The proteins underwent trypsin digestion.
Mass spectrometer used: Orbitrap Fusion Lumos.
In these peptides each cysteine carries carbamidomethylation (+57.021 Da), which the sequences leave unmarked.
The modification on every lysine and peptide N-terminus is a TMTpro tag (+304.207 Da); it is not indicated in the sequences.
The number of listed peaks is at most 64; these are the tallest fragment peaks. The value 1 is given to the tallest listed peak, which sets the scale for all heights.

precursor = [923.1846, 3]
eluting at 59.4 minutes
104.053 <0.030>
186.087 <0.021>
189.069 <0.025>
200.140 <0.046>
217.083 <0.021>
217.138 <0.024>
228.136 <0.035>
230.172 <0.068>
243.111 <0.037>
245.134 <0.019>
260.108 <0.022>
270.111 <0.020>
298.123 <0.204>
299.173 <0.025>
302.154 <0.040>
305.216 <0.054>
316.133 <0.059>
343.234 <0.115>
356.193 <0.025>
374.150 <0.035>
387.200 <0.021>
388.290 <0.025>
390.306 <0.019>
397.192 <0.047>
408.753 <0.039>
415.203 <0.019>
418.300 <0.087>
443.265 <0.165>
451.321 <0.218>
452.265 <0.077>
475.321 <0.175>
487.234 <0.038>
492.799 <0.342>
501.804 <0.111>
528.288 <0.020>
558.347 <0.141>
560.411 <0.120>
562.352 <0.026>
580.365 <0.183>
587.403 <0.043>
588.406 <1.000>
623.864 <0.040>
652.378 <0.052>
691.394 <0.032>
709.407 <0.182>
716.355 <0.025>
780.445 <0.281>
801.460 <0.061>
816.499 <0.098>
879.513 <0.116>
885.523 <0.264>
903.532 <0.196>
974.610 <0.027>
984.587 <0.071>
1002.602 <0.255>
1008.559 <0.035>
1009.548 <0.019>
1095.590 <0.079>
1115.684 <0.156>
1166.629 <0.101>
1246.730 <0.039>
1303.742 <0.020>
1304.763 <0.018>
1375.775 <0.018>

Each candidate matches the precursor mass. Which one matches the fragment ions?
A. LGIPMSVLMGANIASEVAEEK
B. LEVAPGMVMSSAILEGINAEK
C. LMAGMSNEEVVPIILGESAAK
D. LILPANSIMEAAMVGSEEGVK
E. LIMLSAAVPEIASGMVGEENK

Candidate A.

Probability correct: 99%
Interpreted peaks: 451.321 = y(1), 580.365 = y(2), 709.407 = y(3), 780.445 = y(4), 879.513 = y(5), 1008.559 = y(6), 1095.590 = y(7), 1166.629 = y(8), 418.300 = b(1), 475.321 = b(2), 588.406 = b(3), 816.499 = b(5), 903.532 = b(6), 1002.602 = b(7), 1115.684 = b(8), 1246.730 = b(9), 1303.742 = b(10), 562.352 = y(2)-H2O, 691.394 = y(3)-H2O, 885.523 = b(6)-H2O, 984.587 = b(7)-H2O, 390.306 = a(1), 560.411 = a(3), 974.610 = a(7), 186.087 = int. AN, 189.069 = int. MG, 200.140 = int. NI-CO, 217.083 = int. SE, 217.138 = int. LM-CO, 228.136 = int. NI, 243.111 = int. GAN, 245.134 = int. LM, 260.108 = int. MGA, 298.123 = int. PMS-H2O, 299.173 = int. ANI, 302.154 = int. LMG, 316.133 = int. PMS, 356.193 = int. GANI, 374.150 = int. MGAN, 415.203 = int. PMSV, 528.288 = int. PMSVL, 104.053 = imm M, 305.216 = whole tag